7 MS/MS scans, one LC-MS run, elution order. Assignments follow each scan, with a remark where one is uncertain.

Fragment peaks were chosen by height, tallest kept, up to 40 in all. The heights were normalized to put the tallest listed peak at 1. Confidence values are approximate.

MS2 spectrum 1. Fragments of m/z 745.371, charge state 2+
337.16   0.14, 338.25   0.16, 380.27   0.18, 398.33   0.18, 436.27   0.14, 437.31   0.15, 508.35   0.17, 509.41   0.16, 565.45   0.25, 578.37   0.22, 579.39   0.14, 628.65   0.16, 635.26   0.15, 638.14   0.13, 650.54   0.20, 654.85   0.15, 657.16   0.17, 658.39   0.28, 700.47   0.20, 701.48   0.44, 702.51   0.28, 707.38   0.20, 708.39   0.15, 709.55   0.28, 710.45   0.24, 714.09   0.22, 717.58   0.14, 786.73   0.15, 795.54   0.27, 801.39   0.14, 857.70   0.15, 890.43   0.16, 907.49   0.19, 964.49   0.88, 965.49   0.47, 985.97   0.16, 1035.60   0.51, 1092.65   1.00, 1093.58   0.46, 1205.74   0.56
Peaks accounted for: [(578.37, "y5"), (707.38, "y6 +E"), (907.49, "y8 +SI"), (964.49, "y9 +G"), (1035.60, "y10 +A"), (1092.65, "y11 +G"), (1205.74, "y12 +L"), (398.33, "b3 +(+27.99)-KQL"), (890.43, "y8-NH3"), (380.27, "b3-H2O"), (437.31, "b4-H2O"), (508.35, "b5-H2O"), (565.45, "b6-H2O"), (965.49, "y9+i"), (1093.58, "y11+i")]
Possible sequences:
1. (+27.99)-KQLGAGSIEEC(+57.02)AAK, 0.85
2. K(+27.99)QLGAGSIEEC(+57.02)AAK, 0.05

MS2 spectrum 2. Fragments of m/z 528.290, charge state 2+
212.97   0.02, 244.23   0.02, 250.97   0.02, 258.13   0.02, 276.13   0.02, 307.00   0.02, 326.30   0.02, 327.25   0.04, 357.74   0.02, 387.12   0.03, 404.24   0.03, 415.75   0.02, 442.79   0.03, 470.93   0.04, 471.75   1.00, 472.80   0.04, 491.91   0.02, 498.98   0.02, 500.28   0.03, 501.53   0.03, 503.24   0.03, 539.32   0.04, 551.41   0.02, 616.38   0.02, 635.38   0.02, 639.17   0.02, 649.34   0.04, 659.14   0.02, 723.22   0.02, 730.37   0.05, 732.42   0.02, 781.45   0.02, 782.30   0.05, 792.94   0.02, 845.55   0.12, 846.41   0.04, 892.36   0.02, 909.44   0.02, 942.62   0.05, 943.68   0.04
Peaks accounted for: [(276.13, "y2 +EK"), (404.24, "y3 +K"), (357.74, "y5(2+) +YF"), (909.44, "b7"), (258.13, "y2-H2O")]
Possible sequences:
1. VIEYFKEK, 0.80

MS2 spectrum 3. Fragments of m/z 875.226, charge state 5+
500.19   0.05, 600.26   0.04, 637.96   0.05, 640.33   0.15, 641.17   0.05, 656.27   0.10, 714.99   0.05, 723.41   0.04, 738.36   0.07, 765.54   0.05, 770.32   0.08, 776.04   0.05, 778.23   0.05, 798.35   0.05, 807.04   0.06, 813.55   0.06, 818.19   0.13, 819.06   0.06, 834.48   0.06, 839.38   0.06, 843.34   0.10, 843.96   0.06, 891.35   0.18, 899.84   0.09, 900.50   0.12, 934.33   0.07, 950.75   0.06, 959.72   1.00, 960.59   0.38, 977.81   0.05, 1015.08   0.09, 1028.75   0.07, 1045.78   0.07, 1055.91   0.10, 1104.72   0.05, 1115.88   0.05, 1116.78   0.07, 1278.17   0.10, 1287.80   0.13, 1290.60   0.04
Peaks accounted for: [(818.19, "y13(2+)"), (959.72, "y16(2+) +PSV"), (843.34, "b16(2+)"), (899.84, "b17(2+) +L"), (1278.17, "y23-H2O(2+)")]
Possible sequences:
1. TPFVTHPGYDTGNGIQLPGTSGQQPSVGQQMIFEEHGFRR picked at isotope +1, 0.20
2. TPFVTHPGYDTGN(+0.98)GIQLPGTSGQQPSVGQQMIFEEHGFRR, 0.10
3. TPFVTHPGYDTGNGIQLPGTSGQQPSVGQQ(+0.98)MIFEEHGFRR, 0.05
4. TPFVTHPGYDTGNGIQLPGTSGQQPSVGQ(+0.98)QMIFEEHGFRR, 0.05

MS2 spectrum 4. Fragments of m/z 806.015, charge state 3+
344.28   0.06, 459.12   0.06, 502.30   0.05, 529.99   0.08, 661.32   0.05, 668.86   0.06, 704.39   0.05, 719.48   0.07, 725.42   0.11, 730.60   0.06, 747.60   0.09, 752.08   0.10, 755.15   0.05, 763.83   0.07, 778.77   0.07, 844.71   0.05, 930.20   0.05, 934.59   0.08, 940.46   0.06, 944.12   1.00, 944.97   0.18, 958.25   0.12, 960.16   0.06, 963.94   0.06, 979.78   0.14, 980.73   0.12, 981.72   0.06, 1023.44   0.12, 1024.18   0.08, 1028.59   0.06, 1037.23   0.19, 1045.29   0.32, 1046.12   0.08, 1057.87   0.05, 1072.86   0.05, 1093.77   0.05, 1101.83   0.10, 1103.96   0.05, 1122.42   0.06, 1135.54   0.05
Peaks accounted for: [(725.42, "y13(2+)"), (944.12, "y17(2+)"), (979.78, "y18(2+) +A"), (1037.23, "y19(2+) +D"), (459.12, "b4"), (529.99, "b5 +A"), (1135.54, "b21(2+)")]
Possible sequences:
1. (+27.99)-MLADAPPQDPSC(+57.02)C(+57.02)SGALYYGSK, 0.35

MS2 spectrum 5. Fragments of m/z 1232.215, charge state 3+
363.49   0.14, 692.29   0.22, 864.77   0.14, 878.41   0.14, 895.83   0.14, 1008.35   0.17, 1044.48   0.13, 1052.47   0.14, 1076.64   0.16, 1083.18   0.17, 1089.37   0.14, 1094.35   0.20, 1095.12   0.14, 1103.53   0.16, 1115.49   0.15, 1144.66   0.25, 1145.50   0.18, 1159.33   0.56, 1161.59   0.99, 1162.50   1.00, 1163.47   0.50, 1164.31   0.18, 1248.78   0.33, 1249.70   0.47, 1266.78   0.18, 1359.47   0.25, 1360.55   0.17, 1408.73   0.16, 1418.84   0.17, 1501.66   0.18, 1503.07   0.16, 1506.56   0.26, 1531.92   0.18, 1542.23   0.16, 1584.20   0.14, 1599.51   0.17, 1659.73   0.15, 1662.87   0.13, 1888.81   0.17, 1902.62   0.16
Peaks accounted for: [(1008.35, "y9"), (1162.50, "y11 +PG"), (1249.70, "y12 +S"), (1506.56, "y14 +EQ"), (1083.18, "y20(2+)"), (692.29, "b6"), (1103.53, "b10"), (1159.33, "b20(2+)"), (1408.73, "b25(2+)"), (1359.47, "y13-H2O"), (895.83, "y17-NH3(2+) or y17-H2O(2+)"), (1163.47, "y11+i")]
Possible sequences:
1. ADDKVYPGEQYTYMLLATEEQSPGEGDGN(+0.98)C(+57.02)VTR, 0.35

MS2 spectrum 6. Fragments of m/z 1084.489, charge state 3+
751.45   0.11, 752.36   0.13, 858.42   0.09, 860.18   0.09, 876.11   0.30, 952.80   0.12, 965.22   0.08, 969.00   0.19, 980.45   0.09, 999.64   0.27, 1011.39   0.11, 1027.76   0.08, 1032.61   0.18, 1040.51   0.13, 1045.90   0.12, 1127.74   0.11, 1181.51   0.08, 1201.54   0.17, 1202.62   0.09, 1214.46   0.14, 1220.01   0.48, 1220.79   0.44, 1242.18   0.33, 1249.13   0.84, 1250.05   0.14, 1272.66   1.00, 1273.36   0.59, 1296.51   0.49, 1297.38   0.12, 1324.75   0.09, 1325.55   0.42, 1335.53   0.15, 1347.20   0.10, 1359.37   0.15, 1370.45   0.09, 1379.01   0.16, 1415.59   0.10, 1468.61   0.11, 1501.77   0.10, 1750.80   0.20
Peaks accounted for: [(999.64, "y8"), (1468.61, "y13"), (1750.80, "y16 +PQG"), (876.11, "y16(2+)"), (969.00, "y17(2+) +W"), (1242.18, "y22(2+)"), (1335.53, "y23(2+) +W"), (1379.01, "y24(2+) +S"), (965.22, "y25(3+) +H"), (1501.77, "b12"), (1415.59, "b25-NH3(2+) or b25-H2O(2+)")]
Possible sequences:
1. DGWHSWPIAHQWPQGPSAVDAAFSW(+31.99)EEK, 0.30

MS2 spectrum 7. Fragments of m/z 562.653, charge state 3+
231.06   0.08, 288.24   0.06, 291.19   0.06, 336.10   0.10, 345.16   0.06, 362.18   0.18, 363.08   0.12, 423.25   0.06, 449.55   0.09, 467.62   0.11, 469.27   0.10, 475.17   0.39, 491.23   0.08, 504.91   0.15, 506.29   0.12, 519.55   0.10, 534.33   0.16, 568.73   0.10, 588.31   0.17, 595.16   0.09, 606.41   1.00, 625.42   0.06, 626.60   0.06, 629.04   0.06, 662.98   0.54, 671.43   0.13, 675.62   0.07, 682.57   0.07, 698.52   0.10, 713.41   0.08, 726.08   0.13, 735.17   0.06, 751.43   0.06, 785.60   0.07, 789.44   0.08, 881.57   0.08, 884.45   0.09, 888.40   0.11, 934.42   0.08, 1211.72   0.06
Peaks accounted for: [(231.06, "y4(2+)"), (671.43, "y6 +PL"), (336.10, "y6(2+)"), (506.29, "y9(2+) +LQV"), (1211.72, "y11 +LS"), (606.41, "y11(2+)"), (662.98, "y12(2+) +L"), (698.52, "y13(2+) +A"), (291.19, "b2 +(+27.99)-DF"), (362.18, "b3 +A"), (475.17, "b4 +L"), (588.31, "b5 +L"), (735.17, "b13(2+)"), (881.57, "y8-NH3"), (726.08, "b13-H2O(2+)"), (449.55, "y8(2+) or b8-H2O(2+)")]
Possible sequences:
1. (+27.99)-DFALLSLQVPLKDAK, 0.85

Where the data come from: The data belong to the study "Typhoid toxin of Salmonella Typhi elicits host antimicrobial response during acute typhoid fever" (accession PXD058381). Taxonomy: Homo sapiens. Plasma proteomics of human participants challenged with wild-type toxigenic or toxin-negative Salmonella Typhi, compared with uninfected baseline samples. The study asks which host proteins are released in response to typhoid toxin during bacteraemia. Conditions of this sample: material: blood plasma, immunodepleted of 14 abundant proteins. The proteins had been digested by trypsin. Tandem mass spectra were obtained on LTQ Orbitrap Elite by means of CID fragmentation. Expect fragment mass errors of up to 0.5 m/z.